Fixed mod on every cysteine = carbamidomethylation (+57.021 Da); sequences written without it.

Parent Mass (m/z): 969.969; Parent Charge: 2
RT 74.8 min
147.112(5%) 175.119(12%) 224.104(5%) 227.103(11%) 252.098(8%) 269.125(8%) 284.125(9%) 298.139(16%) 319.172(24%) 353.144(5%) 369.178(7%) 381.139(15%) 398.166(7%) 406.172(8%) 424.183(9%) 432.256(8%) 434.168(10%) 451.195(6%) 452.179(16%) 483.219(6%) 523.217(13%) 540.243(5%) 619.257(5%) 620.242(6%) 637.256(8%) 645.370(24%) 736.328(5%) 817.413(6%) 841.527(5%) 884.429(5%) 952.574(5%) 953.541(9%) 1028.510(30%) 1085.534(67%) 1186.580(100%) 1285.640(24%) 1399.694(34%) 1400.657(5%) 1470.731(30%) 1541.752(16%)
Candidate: NGPEAANVTGPNGDNVIGSR
Confidence in the match: almost certain, 99%
Modifications: none
Calculated monoisotopic mass: 1937.9191 Da
Share of listed intensity explained: 87%
Observed mass: 1937.923 Da
Matched peaks: 175.12 is y1, 227.10 is internal PE, 252.10 is b3-17, 269.13 is b3, 284.13 is internal GPE, 298.14 is internal PEA, 319.17 is y3, 369.18 is internal PEAA, 381.14 is b4-17, 398.17 is b4, 432.26 is y4, 451.20 is b5-18, 452.18 is b5-17, 483.22 is internal PEAAN, 523.22 is b6-17, 540.24 is b6, 637.26 is b7-17, 645.37 is y6, 736.33 is b8-17, 817.41 is y8, 884.43 is y18(2+), 1028.51 is y10, 1085.53 is y11, 1186.58 is y12, 1285.64 is y13, 1399.69 is y14, 1470.73 is y15, 1541.75 is y16

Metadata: Species listed for the study: Caenorhabditis elegans and Homo sapiens. The proteins had been digested by trypsin. The fragmentation method was HCD, and the measurements were made on Q Exactive HF.